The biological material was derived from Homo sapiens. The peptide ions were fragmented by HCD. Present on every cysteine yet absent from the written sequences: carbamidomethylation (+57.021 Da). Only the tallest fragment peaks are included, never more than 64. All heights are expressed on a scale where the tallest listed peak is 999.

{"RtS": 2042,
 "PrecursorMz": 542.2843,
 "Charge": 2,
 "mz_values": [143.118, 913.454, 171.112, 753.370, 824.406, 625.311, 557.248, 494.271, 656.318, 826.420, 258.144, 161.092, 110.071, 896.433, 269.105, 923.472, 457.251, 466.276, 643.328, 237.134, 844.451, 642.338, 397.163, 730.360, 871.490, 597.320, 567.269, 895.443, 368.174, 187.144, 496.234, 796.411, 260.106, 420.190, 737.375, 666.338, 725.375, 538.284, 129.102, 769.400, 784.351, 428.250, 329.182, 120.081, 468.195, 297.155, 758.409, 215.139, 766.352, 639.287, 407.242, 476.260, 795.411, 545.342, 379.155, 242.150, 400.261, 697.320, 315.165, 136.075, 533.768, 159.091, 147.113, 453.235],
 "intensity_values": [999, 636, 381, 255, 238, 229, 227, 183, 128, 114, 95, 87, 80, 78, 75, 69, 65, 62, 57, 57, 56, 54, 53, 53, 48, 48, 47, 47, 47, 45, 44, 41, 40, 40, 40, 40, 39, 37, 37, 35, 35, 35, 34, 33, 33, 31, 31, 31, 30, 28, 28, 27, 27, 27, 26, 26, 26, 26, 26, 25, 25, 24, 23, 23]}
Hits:
- AVSGIVHMQAA: 99%
Modified residues: none | Molecular formula: C46H78N14O14S | Error: -0.2 ppm | Share of listed intensity explained: 63% | Bonds covered: 8 of 10 | Source protein: 11-beta-hydroxysteroid dehydrogenase 1 (HSD11B1, P28845) | Taxon: Homo sapiens | Order not shown by the fragments: A1-V2
Interpreted peaks:
- imm(H), 110.071
- a2, 143.118
- y2, 161.092
- b2, 171.112
- int VH, 237.134
- b3, 258.144
- int MQ, 260.106
- int HM, 269.105
- b4-18, 297.155
- b4, 315.165
- int VHM, 368.174
- int HMQ, 397.163
- int GIVH, 407.242
- y4, 420.190
- b5, 428.250
- b9-18^2, 453.235
- int VHMQ, 496.234
- p-17^2, 533.768
- y5, 557.248
- y6-17, 639.287
- y6, 656.318
- y7, 769.400
- b8, 795.411
- y8, 826.420
- y9-18, 895.443
- y9-17, 896.433
- y9, 913.454
- b9, 923.472